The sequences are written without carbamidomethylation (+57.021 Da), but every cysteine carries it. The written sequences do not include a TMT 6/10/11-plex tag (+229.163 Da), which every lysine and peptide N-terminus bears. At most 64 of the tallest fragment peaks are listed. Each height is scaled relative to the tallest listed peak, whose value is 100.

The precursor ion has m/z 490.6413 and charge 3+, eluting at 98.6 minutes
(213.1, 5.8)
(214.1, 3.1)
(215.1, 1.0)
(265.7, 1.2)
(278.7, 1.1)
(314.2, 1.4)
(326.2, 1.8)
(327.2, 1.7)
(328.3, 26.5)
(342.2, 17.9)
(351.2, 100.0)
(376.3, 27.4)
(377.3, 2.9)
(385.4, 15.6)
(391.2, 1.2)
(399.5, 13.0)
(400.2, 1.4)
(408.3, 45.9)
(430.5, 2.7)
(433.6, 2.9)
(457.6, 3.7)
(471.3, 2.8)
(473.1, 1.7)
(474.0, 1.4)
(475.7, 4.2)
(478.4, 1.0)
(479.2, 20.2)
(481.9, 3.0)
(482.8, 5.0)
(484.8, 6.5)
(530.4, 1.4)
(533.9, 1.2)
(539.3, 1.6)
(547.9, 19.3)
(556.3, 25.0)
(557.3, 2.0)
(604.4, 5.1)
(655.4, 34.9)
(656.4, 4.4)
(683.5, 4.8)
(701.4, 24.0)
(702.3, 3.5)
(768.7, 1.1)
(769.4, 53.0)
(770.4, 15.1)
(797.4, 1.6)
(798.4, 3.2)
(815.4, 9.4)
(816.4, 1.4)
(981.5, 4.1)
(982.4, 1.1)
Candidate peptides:
  INVVNPDLK (prob. 99%)
Modified residues: only the fixed ones
Precursor error: +0.1 ppm
Intensity explained: 87%
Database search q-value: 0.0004
Protein: HSPB1-associated protein 1 (HSPBAP1, Q96EW2)
Taxon: Homo sapiens
Precursor neutral mass: 1468.902 Da
Ions assigned: y1 +K 376.3; y3 +DL 604.4; y4 +P 701.4; y4^2+ 351.2; y5 +N 815.4; y5^2+ 408.3; b3 +INV 556.3; b4 +V 655.4; b4^2+ 328.3; b5 +N 769.4; b5^2+ 385.4; b7 +PD 981.5; b8^2+ +L 547.9; y2-18 471.3; y4-18 683.5; y4-18^2+ 342.2; y5-17 798.4; y5-18^2+ 399.5; p-18^3+ 484.8; y1 iso1 377.3; b3 iso1 557.3; b4 iso1 656.4; y4 iso1 702.3; b5 iso1 770.4; y5 iso1 816.4; b7 iso1 982.4

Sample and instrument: Source organism: Homo sapiens. The sample: run type: fraction series; strain: Jurkat; material: cells; health: T-cell acute lymphoblastic leukemia cell line; time: 4 hours; tmt channels: vehicle (DMSO) x3, ALV1 1 µM, ALV2 1 µM; fraction: 2. Peptides were produced with trypsin as the protease. Data were collected with CID fragmentation on Orbitrap Fusion Lumos. Fragments were measured at unit resolution, so match them within 0.5 m/z.